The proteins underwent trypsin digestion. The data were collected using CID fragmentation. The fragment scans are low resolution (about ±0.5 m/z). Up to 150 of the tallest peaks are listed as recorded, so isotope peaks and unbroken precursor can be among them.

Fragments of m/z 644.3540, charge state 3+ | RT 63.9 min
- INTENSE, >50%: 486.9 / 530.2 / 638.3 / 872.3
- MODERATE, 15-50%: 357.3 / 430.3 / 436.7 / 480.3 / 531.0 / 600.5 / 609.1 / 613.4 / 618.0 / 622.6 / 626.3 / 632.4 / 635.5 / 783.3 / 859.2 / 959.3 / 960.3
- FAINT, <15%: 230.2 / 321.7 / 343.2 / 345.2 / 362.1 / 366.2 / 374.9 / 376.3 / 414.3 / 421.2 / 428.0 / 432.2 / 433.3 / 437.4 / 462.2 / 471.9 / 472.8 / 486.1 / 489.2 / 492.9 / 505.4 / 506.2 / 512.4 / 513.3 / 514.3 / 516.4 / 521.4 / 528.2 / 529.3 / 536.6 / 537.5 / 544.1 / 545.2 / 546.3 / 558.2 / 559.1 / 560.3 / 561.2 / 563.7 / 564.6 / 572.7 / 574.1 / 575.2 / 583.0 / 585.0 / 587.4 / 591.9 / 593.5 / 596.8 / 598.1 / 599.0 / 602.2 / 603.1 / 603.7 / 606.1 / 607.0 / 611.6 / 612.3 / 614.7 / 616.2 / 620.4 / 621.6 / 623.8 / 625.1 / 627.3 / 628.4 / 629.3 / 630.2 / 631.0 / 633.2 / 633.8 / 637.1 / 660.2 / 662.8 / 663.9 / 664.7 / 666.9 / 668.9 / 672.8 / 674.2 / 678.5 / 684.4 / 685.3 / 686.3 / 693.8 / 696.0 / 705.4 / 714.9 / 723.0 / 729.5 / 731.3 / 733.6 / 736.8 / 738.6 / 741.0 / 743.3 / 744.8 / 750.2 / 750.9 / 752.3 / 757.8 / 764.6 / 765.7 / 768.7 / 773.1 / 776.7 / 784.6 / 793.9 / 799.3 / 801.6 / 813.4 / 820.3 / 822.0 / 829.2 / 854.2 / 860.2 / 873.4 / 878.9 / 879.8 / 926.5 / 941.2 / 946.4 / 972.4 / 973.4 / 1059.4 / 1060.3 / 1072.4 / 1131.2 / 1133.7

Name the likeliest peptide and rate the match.
[TMT6plex]-TMPTAQLSPTEISAVR (prob. 0.99)

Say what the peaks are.
y4: 432.2
y5: 545.2
y6: 674.2
y8: 872.3
y8^2+: 436.7
y9: 959.3
y9^2+: 480.3
y10: 1072.4
y11^2+: 600.5
b3: 559.1
b4: 660.2
b5: 731.3
b6: 859.2
b7: 972.4
b7^2+: 486.9
b8: 1059.4
b8^2+: 530.2
b11^2+: 693.8
b12^2+: 750.2
b13^2+: 793.9
b15^2+: 878.9
y11-H2O^2+: 591.9
parent-H2O^3+: 638.3
y4 M+1: 433.3
b6 M+1: 860.2
y8 M+1: 873.4
y9 M+1: 960.3
b7 M+1: 973.4
b8 M+1: 1060.3

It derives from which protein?
Nucleolar protein 4-like (Nol4l, Q6DIB4), residues 451 to 466.

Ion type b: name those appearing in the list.
b3, b4, b5, b6, b7, b8, b11, b12, b13 and b15.

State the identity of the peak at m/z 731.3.
Assignment for m/z 731.3: b5, i.e. the first 5 residues (TMPTA), charge 1+.